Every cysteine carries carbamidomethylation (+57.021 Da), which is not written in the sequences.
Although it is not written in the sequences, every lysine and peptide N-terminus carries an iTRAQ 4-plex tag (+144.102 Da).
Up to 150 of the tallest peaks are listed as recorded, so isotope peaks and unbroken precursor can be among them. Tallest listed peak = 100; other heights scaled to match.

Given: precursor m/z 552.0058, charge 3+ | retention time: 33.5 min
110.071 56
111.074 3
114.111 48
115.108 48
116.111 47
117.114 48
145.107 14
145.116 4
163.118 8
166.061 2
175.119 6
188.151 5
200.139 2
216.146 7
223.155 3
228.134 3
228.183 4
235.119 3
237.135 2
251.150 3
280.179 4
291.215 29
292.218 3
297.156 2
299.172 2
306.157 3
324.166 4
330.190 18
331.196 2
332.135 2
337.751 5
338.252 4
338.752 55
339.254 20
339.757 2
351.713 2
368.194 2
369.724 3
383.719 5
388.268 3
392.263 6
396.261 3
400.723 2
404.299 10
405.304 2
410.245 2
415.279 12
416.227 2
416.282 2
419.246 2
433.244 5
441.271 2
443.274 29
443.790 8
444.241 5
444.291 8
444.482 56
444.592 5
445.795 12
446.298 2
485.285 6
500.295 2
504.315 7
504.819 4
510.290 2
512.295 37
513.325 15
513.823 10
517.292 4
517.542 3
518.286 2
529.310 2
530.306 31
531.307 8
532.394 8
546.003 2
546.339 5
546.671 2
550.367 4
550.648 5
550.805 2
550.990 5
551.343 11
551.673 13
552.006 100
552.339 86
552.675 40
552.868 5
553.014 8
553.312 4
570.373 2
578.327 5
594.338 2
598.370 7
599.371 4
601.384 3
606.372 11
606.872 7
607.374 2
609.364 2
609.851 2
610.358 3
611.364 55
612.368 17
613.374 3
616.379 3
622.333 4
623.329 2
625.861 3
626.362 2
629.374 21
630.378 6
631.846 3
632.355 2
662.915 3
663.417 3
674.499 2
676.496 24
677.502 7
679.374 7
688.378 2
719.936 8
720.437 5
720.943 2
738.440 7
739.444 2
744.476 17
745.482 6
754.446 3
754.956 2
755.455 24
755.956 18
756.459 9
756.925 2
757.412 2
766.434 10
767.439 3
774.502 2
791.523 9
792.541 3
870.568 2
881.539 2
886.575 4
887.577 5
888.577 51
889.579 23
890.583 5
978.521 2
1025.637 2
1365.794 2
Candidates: {"ANISVHPDKLK": "very high, 99%"}
Molecular formula: C66[13C]9H128N19[15N]3O19; Monoisotopic mass: 1652.9939 Da; Precursor error: +1.0 ppm; Matched intensity: 75%; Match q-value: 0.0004; Source protein: General transcription factor 3C polypeptide 5 (GTF3C5, Q9Y5Q8); Residues: 271-281; Neutral mass: 1652.996 Da; Residues whose order the peaks leave open: none
Peaks accounted for:
- 552.006: p(3+)
- 552.339: p(3+) M+1
- 110.071: Imm-H
- 611.364: b5-H2O
- 338.752: y3(2+)
- 888.577: y5
- 117.114: reporter ion
- 115.108: reporter ion
- 114.111: reporter ion
- 116.111: reporter ion
- 552.675: p(3+) M+2
- 512.295: b4-H2O
- 530.306: b4
- 291.215: y1
- 443.274: b3
- 676.496: y3
- 889.579: y5 M+1
- 629.374: b5
- 339.254: y3(2+) M+1
- 330.190: b2
- 612.368: b5-H2O M+1
- 513.325: y6(2+)
- 145.107: cleaved tag
- 415.279: a3
- 606.372: y8(2+)
- 404.299: y2
- 513.823: y6(2+) M+1
- 766.434: b6
- 791.523: y4
- 553.014: p(3+) M+3
- 719.936: y10(2+)
- 531.307: b4 M+1
- 738.440: a6
- 504.315: y6-H2O(2+)
- 598.370: internal PDKL
- 216.146: b1
- 677.502: y3 M+1
- 606.872: y8(2+) M+1
- 630.378: b5 M+1
- 485.285: internal PDK
- 188.151: a1
- 383.719: b6(2+)
- 720.437: y10(2+) M+1
- 890.583: y5 M+2
- 546.339: p-H2O(3+) M+1
- 324.166: internal SVH
- 599.371: internal PDKL M+1
- 504.819: y6-H2O(2+) M+1
- 613.374: b5-H2O M+2
- 662.915: y9(2+)
- 396.261: y4(2+)
- 601.384: a5
- 767.439: b6 M+1
- 625.861: b9(2+)
- 111.074: Imm-H M+1
- 306.157: internal SVH-H2O
- 235.119: internal HP
- 228.134: internal NI
- 292.218: y1 M+1
- 663.417: y9(2+) M+1
- 546.003: p-H2O(3+)
- 1025.637: y6
- 978.521: b8
- 720.943: y10(2+) M+2
- 546.671: p-H2O(3+) M+2
- 237.135: internal VH
- 739.444: a6 M+1
- 626.362: b9(2+) M+1
- 405.304: y2 M+1
- 339.757: y3(2+) M+2
- 200.139: internal NI-CO
- 774.502: y4-NH3
- 607.374: y8(2+) M+2
- 331.196: b2 M+1
- 870.568: y5-H2O
- 416.282: a3 M+1

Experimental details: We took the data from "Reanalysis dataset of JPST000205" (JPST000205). Organism(s): Homo sapiens. The sample: strain: HCT116; material: cells; health: colorectal cancer; itraq mix: metastatic clone (116, 117) vs non-metastatic parent clone (114, 115). The enzyme used for digestion was trypsin. For these measurements the instrument was LTQ Orbitrap Velos.